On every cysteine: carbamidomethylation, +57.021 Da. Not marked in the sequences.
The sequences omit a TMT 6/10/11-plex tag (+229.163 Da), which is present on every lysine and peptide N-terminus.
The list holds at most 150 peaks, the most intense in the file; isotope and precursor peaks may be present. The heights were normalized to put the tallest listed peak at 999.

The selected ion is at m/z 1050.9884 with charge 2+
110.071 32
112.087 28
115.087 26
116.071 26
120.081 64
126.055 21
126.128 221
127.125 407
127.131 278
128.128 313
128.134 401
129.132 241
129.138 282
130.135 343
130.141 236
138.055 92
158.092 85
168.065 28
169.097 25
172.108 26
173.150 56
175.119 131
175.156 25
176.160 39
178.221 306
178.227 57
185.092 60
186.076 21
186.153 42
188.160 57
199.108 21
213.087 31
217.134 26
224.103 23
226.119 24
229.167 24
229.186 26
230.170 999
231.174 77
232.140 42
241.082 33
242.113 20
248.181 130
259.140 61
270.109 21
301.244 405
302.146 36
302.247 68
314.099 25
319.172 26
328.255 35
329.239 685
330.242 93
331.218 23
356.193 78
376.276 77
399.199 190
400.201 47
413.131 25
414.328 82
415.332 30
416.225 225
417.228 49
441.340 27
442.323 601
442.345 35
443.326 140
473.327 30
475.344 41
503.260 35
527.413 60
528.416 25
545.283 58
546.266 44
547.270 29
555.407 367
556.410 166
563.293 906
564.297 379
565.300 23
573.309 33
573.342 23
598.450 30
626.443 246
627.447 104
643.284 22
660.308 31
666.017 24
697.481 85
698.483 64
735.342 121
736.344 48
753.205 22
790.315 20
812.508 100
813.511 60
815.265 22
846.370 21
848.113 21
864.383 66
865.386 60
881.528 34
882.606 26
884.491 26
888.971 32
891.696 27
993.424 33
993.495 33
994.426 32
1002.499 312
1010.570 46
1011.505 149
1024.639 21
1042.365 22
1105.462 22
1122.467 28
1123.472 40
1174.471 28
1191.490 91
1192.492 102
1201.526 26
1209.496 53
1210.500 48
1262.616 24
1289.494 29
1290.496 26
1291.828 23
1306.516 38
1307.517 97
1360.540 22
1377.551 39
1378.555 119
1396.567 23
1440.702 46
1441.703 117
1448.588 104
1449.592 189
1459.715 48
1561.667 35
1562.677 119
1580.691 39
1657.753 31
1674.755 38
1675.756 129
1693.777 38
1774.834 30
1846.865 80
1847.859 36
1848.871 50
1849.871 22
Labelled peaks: 175.119 = y1+ +R, 232.140 = y2+ +G, 319.172 = y3+ +S, 416.225 = y4+ +P, 563.293 = y5+ +F, 735.342 = y7+ +GD, 864.383 = y8+ +E, 993.424 = y9+ +E, 1122.467 = y10+ +E, 329.239 = b1+ +V, 442.323 = b2+ +L, 555.407 = b3+ +L, 626.443 = b4+ +A, 697.481 = b5+ +A, 812.508 = b6+ +D, 158.092 = y1-NH3+, 302.146 = y3-NH3+, 399.199 = y4-NH3+, 545.283 = y5-H2O+, 546.266 = y5-NH3+, 660.308 = y6-H2O+, 846.370 = y8-H2O+, 1191.490 = y11-H3PO4+, 1306.516 = y12-H3PO4+, 1377.551 = y13-H3PO4+, 1448.588 = y14-H3PO4+, 1561.667 = y15-H3PO4+, 1674.755 = y16-H3PO4+, 881.528 = b7-H3PO4+, 1010.570 = b8-H3PO4+, 1440.702 = b12-H3PO4+, 301.244 = a1+, 414.328 = a2+, 527.413 = a3+, 598.450 = a4+, 185.092 = int. PS, 224.103 = int. PSG-H2O, 242.113 = int. PSG, 112.087 = immonium R-NH3, 120.081 = immonium F, 230.170 = intact tag, 126.128 = reporter ion, 127.125 = reporter ion, 127.131 = reporter ion, 128.128 = reporter ion, 128.134 = reporter ion, 129.132 = reporter ion, 129.138 = reporter ion, 130.135 = reporter ion, 130.141 = reporter ion, 231.174 = intact tag 13C, 302.247 = a1+ 13C, 330.242 = b1+ 13C, 400.201 = y4-NH3+ 13C, 415.332 = a2+ 13C, 417.228 = y4+ 13C, 443.326 = b2+ 13C, 528.416 = a3+ 13C, 547.270 = y5-NH3+ 13C, 556.410 = b3+ 13C, 564.297 = y5+ 13C, 565.300 = y5+ 13C2, 627.447 = b4+ 13C, 698.483 = b5+ 13C, 736.344 = y7+ 13C, 813.511 = b6+ 13C, 865.386 = y8+ 13C, 994.426 = y9+ 13C, 1192.492 = y11-H3PO4+ 13C
Candidates:
#1 VLLAADS(+79.97)EEEGDFPSGR (very strong)
Formula: C84[13C]4H139N21[15N]O35P; Theoretical neutral mass: 2099.9615 Da; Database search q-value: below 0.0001; From protein: Mediator of DNA damage checkpoint protein 1 (Mdc1, Q5PSV9); Position in protein: 162-178; Residues the ladder does not order: G11-D12

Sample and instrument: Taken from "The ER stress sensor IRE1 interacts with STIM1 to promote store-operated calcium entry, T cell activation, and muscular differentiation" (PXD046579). Source species: Mus musculus. Sample conditions: strain: mouse embryonic fibroblasts; material: cells; medium: 25 mM glucose medium; extract: Fe-NTA phosphopeptide enrichment; mixed genotypes: IRE1 knockout and IRE1 knockout with IRE1-HA re-expression. Protease used: trypsin. Spectra from Orbitrap Fusion Lumos, fragmentation method HCD.